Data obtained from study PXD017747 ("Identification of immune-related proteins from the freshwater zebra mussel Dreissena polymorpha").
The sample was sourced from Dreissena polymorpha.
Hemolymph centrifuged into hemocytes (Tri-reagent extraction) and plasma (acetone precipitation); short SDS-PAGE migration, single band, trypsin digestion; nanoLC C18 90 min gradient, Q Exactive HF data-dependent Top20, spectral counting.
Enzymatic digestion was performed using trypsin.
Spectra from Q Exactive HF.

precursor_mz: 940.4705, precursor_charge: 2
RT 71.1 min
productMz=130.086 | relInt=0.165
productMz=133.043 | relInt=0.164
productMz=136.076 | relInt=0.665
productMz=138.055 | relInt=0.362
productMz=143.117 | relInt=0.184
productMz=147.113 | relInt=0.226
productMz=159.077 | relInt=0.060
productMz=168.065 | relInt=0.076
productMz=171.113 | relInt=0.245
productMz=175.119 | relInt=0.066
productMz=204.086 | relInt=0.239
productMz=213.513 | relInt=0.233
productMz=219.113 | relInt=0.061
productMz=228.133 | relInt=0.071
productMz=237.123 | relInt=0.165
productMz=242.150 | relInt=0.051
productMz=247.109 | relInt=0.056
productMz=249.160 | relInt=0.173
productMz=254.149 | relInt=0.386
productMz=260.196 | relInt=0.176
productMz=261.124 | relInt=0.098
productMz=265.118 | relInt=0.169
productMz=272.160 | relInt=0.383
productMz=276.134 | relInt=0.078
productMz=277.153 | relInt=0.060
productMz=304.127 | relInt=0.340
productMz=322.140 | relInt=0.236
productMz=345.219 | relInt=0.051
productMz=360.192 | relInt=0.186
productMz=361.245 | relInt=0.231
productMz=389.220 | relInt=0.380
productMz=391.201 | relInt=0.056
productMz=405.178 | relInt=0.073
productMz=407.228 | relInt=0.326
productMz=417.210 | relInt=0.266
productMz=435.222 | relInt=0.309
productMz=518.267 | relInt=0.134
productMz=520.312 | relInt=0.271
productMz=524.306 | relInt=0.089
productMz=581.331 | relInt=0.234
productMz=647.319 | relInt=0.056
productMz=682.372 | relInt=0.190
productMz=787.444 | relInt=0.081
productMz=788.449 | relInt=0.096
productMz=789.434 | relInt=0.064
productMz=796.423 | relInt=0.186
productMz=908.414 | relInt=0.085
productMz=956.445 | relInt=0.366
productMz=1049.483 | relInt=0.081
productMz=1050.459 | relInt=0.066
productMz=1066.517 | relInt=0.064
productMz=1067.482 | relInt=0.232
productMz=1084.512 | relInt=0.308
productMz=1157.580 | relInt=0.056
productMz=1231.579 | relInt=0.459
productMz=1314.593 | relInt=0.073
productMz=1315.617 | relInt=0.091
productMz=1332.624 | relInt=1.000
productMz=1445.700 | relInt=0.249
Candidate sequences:
1) IGTYITFQC(cam)NTGYTLK	99%
Modifications: carbamidomethylation on C9
Molecular formula: C85H130N20O26S
Share of listed intensity explained: 72%
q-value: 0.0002
Measured neutral mass: 1878.926 Da
Stretches of unproven order: I1-G2
Peak labels: y(11) at 1332.624, Y immonium at 136.076, y(10) at 1231.579, b(3)-18 at 254.149, b(3) at 272.160, y(8) at 956.445, GTY-18 internal at 304.127, a(4) at 407.228, b(4) at 435.222, b(9) at 1084.512, b(4)-18 at 417.210, y(12) at 1445.700, b(2) at 171.113, GTY internal at 322.140, y(5) at 581.331, b(9)-17 at 1067.482, y(3) at 361.245, y(1) at 147.113, y(6) at 682.372, b(7) at 796.423, a(2) at 143.117, y(2) at 260.196, YI-28 internal at 249.160, TY internal at 265.118, y(1)-17 at 130.086, TY-28 internal at 237.123, C(cam) immonium at 133.043, y(4) at 524.306, FQ internal at 276.134, YI internal at 277.153, GT internal at 159.077, TY-18 internal at 247.109